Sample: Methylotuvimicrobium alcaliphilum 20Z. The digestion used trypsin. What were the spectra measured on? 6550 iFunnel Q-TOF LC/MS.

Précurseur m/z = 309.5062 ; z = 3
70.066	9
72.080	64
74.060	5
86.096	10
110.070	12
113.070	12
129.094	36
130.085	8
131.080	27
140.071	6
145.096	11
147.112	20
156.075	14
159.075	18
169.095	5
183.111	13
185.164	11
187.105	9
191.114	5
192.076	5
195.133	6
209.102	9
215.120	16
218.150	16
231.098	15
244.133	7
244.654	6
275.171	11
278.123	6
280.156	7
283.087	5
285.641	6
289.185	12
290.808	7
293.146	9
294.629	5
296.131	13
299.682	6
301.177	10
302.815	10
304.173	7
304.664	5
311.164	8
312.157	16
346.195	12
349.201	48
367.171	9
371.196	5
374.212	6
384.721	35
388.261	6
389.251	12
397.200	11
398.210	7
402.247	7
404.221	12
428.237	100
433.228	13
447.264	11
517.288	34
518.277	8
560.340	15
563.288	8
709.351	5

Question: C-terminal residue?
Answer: Residue: lysine (K).

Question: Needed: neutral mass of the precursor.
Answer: It comes to 925.497 Da, via (m/z − 1.00728) × 3.

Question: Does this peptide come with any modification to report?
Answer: None.

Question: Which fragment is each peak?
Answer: 147.112 [y1], 74.060 [y1²⁺], 218.150 [y2], 275.171 [y3], 560.340 [y6], 349.201 [y7²⁺], 384.721 [y8²⁺], 428.237 [y9²⁺], 159.075 [b2], 367.171 [b4], 709.351 [b8], 130.085 [y1-NH3], 563.288 [b6-H2O], 131.080 [a2], 209.102 [internal AH], 86.096 [L/I immonium], 110.070 [H immonium]

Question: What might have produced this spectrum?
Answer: {"ASAHITAGAK": "high, 99%"}